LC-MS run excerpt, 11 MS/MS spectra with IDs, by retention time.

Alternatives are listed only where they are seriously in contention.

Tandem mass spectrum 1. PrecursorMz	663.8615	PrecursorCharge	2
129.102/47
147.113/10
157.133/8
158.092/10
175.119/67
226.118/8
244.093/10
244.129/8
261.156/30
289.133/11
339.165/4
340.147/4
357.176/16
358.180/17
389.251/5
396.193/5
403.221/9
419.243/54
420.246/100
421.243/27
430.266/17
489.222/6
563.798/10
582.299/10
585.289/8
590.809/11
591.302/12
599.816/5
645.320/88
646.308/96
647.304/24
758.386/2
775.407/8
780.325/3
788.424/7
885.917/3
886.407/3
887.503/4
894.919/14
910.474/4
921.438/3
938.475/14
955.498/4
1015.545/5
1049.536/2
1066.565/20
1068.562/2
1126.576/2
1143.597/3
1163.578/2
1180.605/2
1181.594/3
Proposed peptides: {"QYRVEVYKNK": "strong"}
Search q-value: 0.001
Peak labels:
m/z 129.102: y1-H2O
m/z 147.113: y1
m/z 244.129: y2-NH3
m/z 261.156: y2
m/z 389.251: y3
m/z 582.299: b9-NH3++
m/z 590.809: b9++
m/z 758.386: b6-NH3
m/z 775.407: b6
m/z 910.474: a7
m/z 921.438: b7-NH3
m/z 938.475: b7
m/z 1049.536: b8-NH3
m/z 1066.565: b8
m/z 1163.578: b9-NH3
m/z 1180.605: b9

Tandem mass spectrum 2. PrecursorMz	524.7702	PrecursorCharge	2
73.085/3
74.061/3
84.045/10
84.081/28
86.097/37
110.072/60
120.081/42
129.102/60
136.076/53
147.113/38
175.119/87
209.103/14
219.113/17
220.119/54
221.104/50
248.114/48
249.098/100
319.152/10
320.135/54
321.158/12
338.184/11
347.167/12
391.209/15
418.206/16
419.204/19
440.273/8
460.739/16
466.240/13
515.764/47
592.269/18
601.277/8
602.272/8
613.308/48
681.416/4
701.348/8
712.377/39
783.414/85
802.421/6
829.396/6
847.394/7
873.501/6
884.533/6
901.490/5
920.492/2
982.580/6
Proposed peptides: {"QHAVFQYR": "very strong"}
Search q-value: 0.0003
Peak labels:
m/z 84.045: Imm-Q-NH3
m/z 110.072: Imm-H
m/z 120.081: Imm-F
m/z 136.076: Imm-Y
m/z 175.119: y1
m/z 209.103: int HA
m/z 248.114: b2-H2O
m/z 249.098: b2-NH3
m/z 319.152: b3-H2O
m/z 320.135: b3-NH3
m/z 321.158: y2-NH3
m/z 338.184: y2
m/z 419.204: b4-NH3
m/z 460.739: y7++
m/z 466.240: y3
m/z 515.764: p-H2O++
m/z 613.308: y4
m/z 712.377: y5
m/z 783.414: y6

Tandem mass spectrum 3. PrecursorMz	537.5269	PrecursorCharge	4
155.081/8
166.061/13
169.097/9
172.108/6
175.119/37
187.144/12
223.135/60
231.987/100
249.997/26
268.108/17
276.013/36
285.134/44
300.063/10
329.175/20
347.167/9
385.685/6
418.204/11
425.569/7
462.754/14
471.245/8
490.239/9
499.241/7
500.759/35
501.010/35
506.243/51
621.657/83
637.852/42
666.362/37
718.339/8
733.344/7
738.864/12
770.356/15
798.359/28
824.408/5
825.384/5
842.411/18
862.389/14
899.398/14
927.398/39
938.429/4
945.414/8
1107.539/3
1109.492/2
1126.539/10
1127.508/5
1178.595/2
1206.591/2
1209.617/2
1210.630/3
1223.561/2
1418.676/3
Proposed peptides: {"FHNQLRDSQPPAVPDNRR": "strong"}
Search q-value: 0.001
Peak labels:
m/z 175.119: y1
m/z 223.135: y3++
m/z 285.134: b2
m/z 329.175: y5++
m/z 462.754: y8++
m/z 500.759: y17++++
m/z 501.010: y17++++ 13C
m/z 621.657: y16+++
m/z 1126.539: b9

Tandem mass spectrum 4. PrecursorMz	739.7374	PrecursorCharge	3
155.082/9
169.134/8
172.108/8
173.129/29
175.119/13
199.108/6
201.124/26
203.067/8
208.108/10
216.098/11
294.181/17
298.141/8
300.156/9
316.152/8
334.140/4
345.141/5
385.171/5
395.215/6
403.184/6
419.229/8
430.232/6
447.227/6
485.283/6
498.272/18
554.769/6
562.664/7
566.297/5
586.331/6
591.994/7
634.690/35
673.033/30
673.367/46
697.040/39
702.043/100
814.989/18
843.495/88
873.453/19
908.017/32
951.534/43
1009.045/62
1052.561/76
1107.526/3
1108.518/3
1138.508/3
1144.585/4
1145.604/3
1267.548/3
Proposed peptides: {"ISDSEGFKANLSLLRRPGEK": "strong"}
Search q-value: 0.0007
Peak labels:
m/z 155.082: int PG
m/z 173.129: a2
m/z 201.124: b2
m/z 203.067: int SD
m/z 298.141: b3-H2O
m/z 316.152: b3
m/z 334.140: int EGF
m/z 385.171: b4-H2O
m/z 403.184: b4
m/z 430.232: y4
m/z 586.331: y5
m/z 634.690: y17+++
m/z 673.033: y18+++
m/z 673.367: y18+++ 13C
m/z 702.043: y19+++
m/z 814.989: y14++
m/z 843.495: y15++
m/z 908.017: y16++
m/z 951.534: y17++
m/z 1009.045: y18++
m/z 1052.561: y19++

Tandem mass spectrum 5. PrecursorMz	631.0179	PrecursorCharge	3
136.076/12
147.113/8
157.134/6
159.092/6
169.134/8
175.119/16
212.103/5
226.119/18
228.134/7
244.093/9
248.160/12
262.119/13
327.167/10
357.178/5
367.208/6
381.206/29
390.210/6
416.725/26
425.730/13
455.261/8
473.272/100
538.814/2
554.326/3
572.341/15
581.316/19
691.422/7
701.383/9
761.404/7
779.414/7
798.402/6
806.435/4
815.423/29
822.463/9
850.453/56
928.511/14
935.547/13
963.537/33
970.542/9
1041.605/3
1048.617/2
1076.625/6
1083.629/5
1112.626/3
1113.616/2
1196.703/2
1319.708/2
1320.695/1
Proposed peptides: {"AAARPNPTAILNEVPQTK": "very strong"}
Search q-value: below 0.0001
Peak labels:
m/z 147.113: y1
m/z 212.103: int PN
m/z 226.119: int PQ
m/z 228.134: y4-H2O++
m/z 244.093: int NE
m/z 248.160: y2
m/z 327.167: int PQT
m/z 357.178: int LNE
m/z 381.206: b8-H2O++
m/z 390.210: b8++
m/z 416.725: b9-H2O++
m/z 425.730: b9++
m/z 455.261: y4-H2O
m/z 473.272: y4
m/z 538.814: b11++
m/z 554.326: y5-H2O
m/z 572.341: y5
m/z 581.316: b6
m/z 701.383: y6
m/z 779.414: b8
m/z 798.402: y7-NH3
m/z 815.423: y7
m/z 822.463: a9
m/z 850.453: b9
m/z 928.511: y8
m/z 935.547: a10
m/z 963.537: b10
m/z 1076.625: b11
m/z 1112.626: y10
m/z 1319.708: b13

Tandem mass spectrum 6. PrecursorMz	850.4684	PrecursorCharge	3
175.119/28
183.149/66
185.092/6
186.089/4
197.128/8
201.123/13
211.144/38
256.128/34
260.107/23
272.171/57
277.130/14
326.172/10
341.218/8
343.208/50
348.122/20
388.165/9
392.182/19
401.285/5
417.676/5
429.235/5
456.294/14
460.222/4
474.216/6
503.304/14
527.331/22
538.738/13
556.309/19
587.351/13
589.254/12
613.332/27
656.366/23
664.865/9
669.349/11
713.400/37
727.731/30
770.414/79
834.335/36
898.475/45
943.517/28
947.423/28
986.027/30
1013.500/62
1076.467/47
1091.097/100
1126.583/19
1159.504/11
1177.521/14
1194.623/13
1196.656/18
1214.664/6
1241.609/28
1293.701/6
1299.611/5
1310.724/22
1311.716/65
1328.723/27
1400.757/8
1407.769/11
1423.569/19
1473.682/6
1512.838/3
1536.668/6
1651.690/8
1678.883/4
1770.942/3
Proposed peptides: {"SAPLPLTVEELAPAKGITEEPMKK": "strong"}
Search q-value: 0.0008
Peak labels:
m/z 256.128: b3
m/z 503.304: y4
m/z 664.865: y12++
m/z 669.349: int PLTVEE
m/z 986.027: y18++
m/z 1091.097: y20++
m/z 1310.724: y12-H2O
m/z 1328.723: y12
m/z 1512.838: y14
m/z 1770.942: y16
Another precursor seems to contribute: QSRMDTDLETMDLDQGGEALAPR/3 at m/z 850.39, with y1 175.119, y2 272.171, y3 343.208, y4 456.294, y5 527.331, y8 770.414, b7 834.335, y9 898.475, b8 947.423, y10 1013.500, b9 1076.467, y11 1126.583, b10 1177.521, y12 1241.609, b13 1536.668, b14 1651.690

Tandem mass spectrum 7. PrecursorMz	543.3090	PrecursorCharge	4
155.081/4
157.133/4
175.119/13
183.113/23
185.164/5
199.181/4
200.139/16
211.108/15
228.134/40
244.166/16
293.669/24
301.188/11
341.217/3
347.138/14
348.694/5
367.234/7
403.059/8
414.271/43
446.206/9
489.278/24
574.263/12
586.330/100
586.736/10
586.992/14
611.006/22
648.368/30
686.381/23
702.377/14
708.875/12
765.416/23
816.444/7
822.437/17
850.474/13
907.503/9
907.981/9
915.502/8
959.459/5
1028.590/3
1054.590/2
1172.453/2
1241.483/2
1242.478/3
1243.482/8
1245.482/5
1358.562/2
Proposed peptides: {"LNLASRLPNYFVRPDLGPK": "strong"}
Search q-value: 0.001
Peak labels:
m/z 155.081: int GP
m/z 200.139: a2
m/z 211.108: b2-NH3
m/z 228.134: b2
m/z 244.166: y2
m/z 301.188: y3
m/z 341.217: b3
m/z 414.271: y4
m/z 586.992: y15+++
m/z 648.368: y17+++
m/z 686.381: y18+++
m/z 915.502: y16++
m/z 1028.590: y9

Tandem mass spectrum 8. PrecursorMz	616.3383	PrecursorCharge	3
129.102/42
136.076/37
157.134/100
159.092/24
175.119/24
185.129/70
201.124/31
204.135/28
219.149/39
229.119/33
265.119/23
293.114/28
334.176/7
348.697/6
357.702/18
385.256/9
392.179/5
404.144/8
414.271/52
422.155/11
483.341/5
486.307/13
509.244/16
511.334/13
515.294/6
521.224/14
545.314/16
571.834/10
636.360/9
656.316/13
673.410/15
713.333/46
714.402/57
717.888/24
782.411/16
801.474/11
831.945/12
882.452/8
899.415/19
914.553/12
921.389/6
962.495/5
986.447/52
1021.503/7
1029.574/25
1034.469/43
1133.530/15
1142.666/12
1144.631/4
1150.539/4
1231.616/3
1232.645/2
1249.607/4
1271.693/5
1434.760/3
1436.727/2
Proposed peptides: {"ALVEYEIDLQKMPLGK": "very strong"}
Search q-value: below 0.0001
Peak labels:
m/z 129.102: y1-H2O
m/z 136.076: Imm-Y
m/z 157.134: a2
m/z 185.129: b2
m/z 201.124: int VE-CO
m/z 204.135: y2
m/z 229.119: int VE
m/z 265.119: int EY-CO
m/z 293.114: int EY
m/z 404.144: int EYE-H2O
m/z 414.271: y4
m/z 422.155: int EYE
m/z 515.294: y9++
m/z 521.224: int VEYE
m/z 545.314: y5
m/z 571.834: y10++
m/z 636.360: y11++
m/z 673.410: y6
m/z 717.888: y12++
m/z 782.411: y13++
m/z 801.474: y7
m/z 831.945: y14++
m/z 914.553: y8
m/z 1029.574: y9
m/z 1142.666: y10
m/z 1271.693: y11
m/z 1434.760: y12
Another precursor seems to contribute: VFSWGFGGYGR/2 at m/z 616.80, with y1 175.119, b3 334.176, y6 656.316, y8 899.415, y9 986.447

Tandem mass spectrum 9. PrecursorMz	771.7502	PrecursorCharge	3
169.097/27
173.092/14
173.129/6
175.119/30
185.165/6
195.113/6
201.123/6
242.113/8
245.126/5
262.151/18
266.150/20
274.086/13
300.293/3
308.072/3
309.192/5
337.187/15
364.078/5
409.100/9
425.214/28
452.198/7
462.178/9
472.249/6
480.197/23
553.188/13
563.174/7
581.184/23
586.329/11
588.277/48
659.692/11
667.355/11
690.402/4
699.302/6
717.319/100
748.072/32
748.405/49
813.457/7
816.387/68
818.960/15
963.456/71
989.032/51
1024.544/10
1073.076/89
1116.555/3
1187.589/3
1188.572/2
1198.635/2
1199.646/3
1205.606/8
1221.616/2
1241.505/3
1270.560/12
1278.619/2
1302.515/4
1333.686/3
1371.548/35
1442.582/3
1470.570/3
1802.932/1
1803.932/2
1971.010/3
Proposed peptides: {"APPAPAGDQELPLRLPFPVGDR": "strong"}
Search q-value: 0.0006
Peak labels:
m/z 169.097: b2
m/z 175.119: y1
m/z 266.150: b3
m/z 309.192: a4
m/z 337.187: b4
m/z 748.072: y21+++
m/z 748.405: y21+++ 13C
m/z 818.960: y14++
m/z 989.032: y18++
m/z 1024.544: y19++
m/z 1073.076: y20++

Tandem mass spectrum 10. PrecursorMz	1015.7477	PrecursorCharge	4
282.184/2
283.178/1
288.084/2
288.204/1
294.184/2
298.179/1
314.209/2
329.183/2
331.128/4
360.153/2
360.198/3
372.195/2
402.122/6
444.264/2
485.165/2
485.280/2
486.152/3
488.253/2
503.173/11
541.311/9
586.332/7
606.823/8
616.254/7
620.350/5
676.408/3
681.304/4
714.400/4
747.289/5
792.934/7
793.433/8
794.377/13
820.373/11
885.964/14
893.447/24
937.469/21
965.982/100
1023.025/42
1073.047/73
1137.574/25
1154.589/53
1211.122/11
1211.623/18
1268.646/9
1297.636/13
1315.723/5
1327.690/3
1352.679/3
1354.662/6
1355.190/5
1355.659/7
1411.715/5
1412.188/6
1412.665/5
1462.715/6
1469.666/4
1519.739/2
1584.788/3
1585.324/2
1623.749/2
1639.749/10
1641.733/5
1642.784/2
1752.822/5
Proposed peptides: {"VASGNDHLVMLTNDGDLYTLGCGEQGQLGRVPELFANR": "strong"}
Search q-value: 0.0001
Peak labels:
m/z 288.084: int DGD
m/z 329.183: int LTN
m/z 331.128: int TND
m/z 360.198: y3
m/z 620.350: y5
m/z 681.304: b7
m/z 792.934: y14++
m/z 793.433: y14++ 13C
m/z 794.377: b8
m/z 820.373: b16++
m/z 885.964: y16++
m/z 893.447: b9
m/z 937.469: y17++
m/z 965.982: y18++
m/z 1073.047: y20++
m/z 1137.574: b11
m/z 1154.589: y21++
m/z 1211.122: y22++
m/z 1211.623: y22++ 13C
m/z 1268.646: y23++
m/z 1352.679: b13
m/z 1354.662: y25++
m/z 1639.749: b16
m/z 1752.822: b17

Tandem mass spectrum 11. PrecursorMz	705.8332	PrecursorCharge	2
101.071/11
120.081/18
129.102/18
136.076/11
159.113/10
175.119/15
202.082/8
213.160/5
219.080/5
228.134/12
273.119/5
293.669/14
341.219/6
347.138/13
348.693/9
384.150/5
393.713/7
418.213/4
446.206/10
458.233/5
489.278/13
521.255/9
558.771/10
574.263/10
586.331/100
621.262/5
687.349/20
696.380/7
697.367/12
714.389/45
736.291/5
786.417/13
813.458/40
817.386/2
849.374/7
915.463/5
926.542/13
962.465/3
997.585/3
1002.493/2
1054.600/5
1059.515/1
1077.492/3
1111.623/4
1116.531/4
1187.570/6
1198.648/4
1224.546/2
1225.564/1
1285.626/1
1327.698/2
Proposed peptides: {"SVFDILDGEEMR": "strong"}
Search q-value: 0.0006
Peak labels:
m/z 120.081: Imm-F
m/z 159.113: a2
m/z 175.119: y1
m/z 621.262: y5
m/z 736.291: y6
m/z 849.374: y7
m/z 962.465: y8
m/z 1077.492: y9
m/z 1224.546: y10

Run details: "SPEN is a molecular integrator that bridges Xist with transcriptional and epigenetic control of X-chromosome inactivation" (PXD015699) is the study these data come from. The sample material stems from Mus musculus. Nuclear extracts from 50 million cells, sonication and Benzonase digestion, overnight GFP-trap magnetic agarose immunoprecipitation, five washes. Sample details: material: nuclear extract; extract: GFP-trap immunoprecipitate. Protease: trypsin. Fragment spectra were generated by HCD and measured on Q Exactive HF-X.